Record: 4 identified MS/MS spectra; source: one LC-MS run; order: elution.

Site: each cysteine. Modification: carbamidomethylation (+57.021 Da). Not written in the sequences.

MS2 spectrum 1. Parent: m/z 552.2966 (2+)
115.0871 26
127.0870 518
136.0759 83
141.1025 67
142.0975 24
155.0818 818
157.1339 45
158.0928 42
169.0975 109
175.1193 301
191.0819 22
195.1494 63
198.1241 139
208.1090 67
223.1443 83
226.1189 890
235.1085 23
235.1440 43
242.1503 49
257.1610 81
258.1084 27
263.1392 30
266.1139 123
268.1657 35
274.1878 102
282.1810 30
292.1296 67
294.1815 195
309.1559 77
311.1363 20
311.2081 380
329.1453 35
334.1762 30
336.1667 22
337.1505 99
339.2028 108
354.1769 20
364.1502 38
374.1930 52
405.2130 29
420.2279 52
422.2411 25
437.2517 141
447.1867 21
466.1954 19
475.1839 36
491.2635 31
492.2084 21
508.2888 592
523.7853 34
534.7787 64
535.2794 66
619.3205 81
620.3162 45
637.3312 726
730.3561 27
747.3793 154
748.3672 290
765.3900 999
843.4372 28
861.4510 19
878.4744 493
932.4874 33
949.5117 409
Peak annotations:
- 765.3900: y6
- 226.1189: b3
- 155.0818: b2
- 637.3312: y5
- 508.2888: y4
- 127.0870: a2
- 878.4744: y7
- 949.5117: y8
- 311.2081: a4
- 175.1193: y1
- 748.3672: y6-NH3
- 747.3793: y6-H2O
- 437.2517: y3
- 198.1241: a3
- 169.0975: int(PA)
- 339.2028: b4
- 274.1878: y2
- 136.0759: imm Y
- 619.3205: y5-H2O
- 257.1610: y2-NH3
- 208.1090: b3-H2O
- 141.1025: int(PA-CO)
- 420.2279: y3-NH3
- 374.1930: y6-H2O 2+
- 242.1503: int(LQ)
- 235.1440: int(YV-CO)
- 158.0928: y1-NH3
- 364.1502: int(EAY)
- 329.1453: int(QEA)
- 523.7853: y9 2+
- 932.4874: y8-NH3
- 491.2635: y4-NH3
- 282.1810: int(PAL)
- 263.1392: int(YV)
- 334.1762: int(AYV)
- 258.1084: int(QE)
- 235.1085: int(AY)
- 492.2084: int(QEAY)
- 311.1363: int(QEA-H2O)
- 861.4510: y7-NH3
Assignment: GPALQEAYVR (secure, 99%)
Mods: none
Observed mass: 1102.579 Da
Residues the ladder does not order: none

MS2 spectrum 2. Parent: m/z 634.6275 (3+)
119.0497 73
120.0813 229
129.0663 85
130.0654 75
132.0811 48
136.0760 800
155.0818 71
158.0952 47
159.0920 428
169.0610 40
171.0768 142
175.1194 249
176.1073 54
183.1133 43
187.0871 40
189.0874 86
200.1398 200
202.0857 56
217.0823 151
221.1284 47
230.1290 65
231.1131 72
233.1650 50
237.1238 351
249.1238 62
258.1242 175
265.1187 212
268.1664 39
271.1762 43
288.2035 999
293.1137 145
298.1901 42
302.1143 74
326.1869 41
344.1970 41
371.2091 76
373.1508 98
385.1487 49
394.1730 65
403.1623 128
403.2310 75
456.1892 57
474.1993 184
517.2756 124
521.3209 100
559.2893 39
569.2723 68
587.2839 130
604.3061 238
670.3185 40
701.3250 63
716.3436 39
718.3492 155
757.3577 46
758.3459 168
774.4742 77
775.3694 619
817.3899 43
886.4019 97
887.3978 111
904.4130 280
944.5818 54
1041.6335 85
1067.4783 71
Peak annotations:
- 288.2035: y2
- 136.0760: imm Y
- 775.3694: y7
- 159.0920: imm W
- 237.1238: int(TY-CO)
- 904.4130: y8
- 175.1194: y1
- 604.3061: y5
- 120.0813: imm F
- 265.1187: int(TY)
- 474.1993: b4
- 258.1242: int(WA)
- 758.3459: y7-NH3
- 718.3492: y6
- 217.0823: b2
- 293.1137: int(YE)
- 587.2839: b5
- 403.1623: b3
- 517.2756: y4
- 373.1508: int(DWA)
- 886.4019: y8-H2O
- 189.0874: a2
- 371.2091: int(WAL)
- 403.2310: y3
- 302.1143: int(DW)
- 231.1131: int(FT-H2O)
- 1067.4783: y9
- 569.2723: b5-H2O
- 230.1290: int(WA-CO)
- 701.3250: y6-NH3
- 249.1238: int(FT)
- 456.1892: b4-H2O
- 385.1487: b3-H2O
- 158.0952: y1-NH3
- 221.1284: int(FT-CO)
- 757.3577: y7-H2O
- 817.3899: b7-H2O
- 271.1762: y2-NH3
- 559.2893: a5
- 716.3436: b6-H2O
Assignment: TDWALFTYEGNSNDIR (secure, 99%)
Mods: none
Observed mass: 1900.861 Da
Residues the ladder does not order: T1-D2, F6-T7

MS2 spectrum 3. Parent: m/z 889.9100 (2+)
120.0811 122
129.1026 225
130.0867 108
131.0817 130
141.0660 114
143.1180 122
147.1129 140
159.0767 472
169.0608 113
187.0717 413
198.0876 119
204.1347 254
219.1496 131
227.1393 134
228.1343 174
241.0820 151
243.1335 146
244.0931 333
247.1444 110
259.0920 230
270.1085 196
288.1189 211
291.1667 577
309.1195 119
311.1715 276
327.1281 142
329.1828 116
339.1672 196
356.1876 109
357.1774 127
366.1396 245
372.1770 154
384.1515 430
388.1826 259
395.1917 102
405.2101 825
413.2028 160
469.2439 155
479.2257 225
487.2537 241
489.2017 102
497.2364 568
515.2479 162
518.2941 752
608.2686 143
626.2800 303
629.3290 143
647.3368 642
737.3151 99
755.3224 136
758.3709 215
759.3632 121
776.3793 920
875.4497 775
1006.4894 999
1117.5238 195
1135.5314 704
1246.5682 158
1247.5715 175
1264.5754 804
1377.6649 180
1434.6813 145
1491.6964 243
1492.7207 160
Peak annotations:
- 1006.4894: y9
- 776.3793: y7
- 405.2101: y4
- 1264.5754: y11
- 875.4497: y8
- 518.2941: y5
- 1135.5314: y10
- 647.3368: y6
- 291.1667: y3
- 497.2364: b6-H2O
- 159.0767: b2
- 384.1515: b5-H2O
- 187.0717: int(GE)
- 244.0931: int(GEG)
- 626.2800: b7-H2O
- 388.1826: y4-NH3
- 204.1347: y2
- 1491.6964: y14
- 487.2537: a6
- 259.0920: int(EE)
- 129.1026: y1-H2O
- 758.3709: y7-H2O
- 288.1189: b3
- 339.1672: int(ELN-H2O)
- 270.1085: b3-H2O
- 1117.5238: y10-H2O
- 1377.6649: y12
- 1247.5715: y11-H2O isotope
- 228.1343: int(LN)
- 515.2479: b6
- 1246.5682: y11-H2O
- 372.1770: int(LEE)
- 241.0820: int(EE-H2O)
- 243.1335: int(LE)
- 1434.6813: y13
- 629.3290: y6-H2O
- 327.1281: b4-H2O
- 147.1129: y1
- 755.3224: b8-H2O
- 131.0817: a2
- 357.1774: int(ELN)
- 141.0660: b2-H2O
- 169.0608: int(GE-H2O)
- 130.0867: y1-NH3
- 489.2017: int(EEMV)
Assignment: TGEGGLEEMVEELNSGK (secure, 99%)
Mods: none
Observed mass: 1777.805 Da
Residues the ladder does not order: T1-G2

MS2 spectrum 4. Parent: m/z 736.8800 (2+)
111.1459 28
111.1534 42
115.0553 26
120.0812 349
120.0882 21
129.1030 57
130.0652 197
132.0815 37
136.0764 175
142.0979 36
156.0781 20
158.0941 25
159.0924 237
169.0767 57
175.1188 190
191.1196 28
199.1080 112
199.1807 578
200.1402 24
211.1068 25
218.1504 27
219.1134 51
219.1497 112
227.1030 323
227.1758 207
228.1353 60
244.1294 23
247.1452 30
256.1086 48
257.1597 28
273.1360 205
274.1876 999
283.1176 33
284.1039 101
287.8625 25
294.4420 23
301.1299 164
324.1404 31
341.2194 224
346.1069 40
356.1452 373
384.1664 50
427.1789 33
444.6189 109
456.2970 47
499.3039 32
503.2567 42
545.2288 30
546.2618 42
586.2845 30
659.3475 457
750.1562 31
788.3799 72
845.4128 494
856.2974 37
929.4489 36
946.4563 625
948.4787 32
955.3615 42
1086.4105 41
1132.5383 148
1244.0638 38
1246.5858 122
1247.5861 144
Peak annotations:
- 274.1876: y2
- 946.4563: y9
- 199.1807: a2
- 845.4128: y8
- 659.3475: y6
- 159.0924: imm W
- 341.2194: b3
- 227.1758: b2
- 273.1360: int(NW-CO)
- 175.1188: y1
- 301.1299: int(NW)
- 1132.5383: y10
- 1247.5861: y11 isotope
- 1246.5858: y11
- 228.1353: int(IN)
- 503.2567: y4
- 257.1597: y2-NH3
- 158.0941: y1-NH3
- 200.1402: int(IN-CO)
Assignment: LINWTGEGVNDVR (secure, 99%)
Mods: none
Observed mass: 1471.745 Da
Residues the ladder does not order: G6-E7, G8-V9, N10-D11

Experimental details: In terms of species, the sample is from Homo sapiens. Fragment ions were generated by HCD.